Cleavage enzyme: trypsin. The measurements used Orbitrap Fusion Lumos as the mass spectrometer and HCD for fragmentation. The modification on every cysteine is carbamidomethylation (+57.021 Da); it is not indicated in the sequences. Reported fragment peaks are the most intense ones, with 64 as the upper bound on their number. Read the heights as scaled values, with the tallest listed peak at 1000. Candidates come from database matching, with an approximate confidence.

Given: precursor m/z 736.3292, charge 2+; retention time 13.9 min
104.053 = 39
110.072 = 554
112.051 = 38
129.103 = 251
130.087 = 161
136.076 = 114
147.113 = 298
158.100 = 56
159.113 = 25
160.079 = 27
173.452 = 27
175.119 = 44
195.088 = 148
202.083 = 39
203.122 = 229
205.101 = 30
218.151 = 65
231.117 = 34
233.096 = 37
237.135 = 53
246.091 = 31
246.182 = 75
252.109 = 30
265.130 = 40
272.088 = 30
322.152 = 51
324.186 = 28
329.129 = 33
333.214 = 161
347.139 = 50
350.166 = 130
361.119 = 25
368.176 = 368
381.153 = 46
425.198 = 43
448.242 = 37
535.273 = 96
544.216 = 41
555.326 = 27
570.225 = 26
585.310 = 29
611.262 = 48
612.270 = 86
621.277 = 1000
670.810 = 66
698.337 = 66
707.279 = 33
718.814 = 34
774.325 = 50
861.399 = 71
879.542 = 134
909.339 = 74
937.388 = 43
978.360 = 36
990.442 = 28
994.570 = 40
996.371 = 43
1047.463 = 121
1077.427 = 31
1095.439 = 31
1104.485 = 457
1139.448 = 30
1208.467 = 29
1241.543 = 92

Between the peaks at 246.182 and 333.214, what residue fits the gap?
Gap 87.032: serine (S), residue mass 87.032.

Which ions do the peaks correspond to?
104.053 imm M, 110.072 imm H, 129.103 y1-H2O, 130.087 y1-NH3, 136.076 imm Y, 147.113 y1, 195.088 internal HG, 203.122 a2, 231.117 b2, 237.135 internal VH, 246.182 y2, 252.109 internal HGG, 333.214 y3, 350.166 b3-H2O, 368.176 b3, 381.153 internal HGGE, 425.198 b4, 448.242 y4, 535.273 y5, 570.225 b10++, 611.262 b6, 612.270 y11-H2O++, 621.277 y11++, 670.810 y12++, 698.337 y6, 774.325 b7, 861.399 y7, 937.388 b8, 990.442 y8, 1047.463 y9, 1104.485 y10, 1139.448 b10, 1208.467 b11-H2O, 1241.543 y11

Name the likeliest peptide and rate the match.
MVHGGEYYSDSVK 99%

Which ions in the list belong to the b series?
b2, b3, b4, b6, b7, b8 and b10.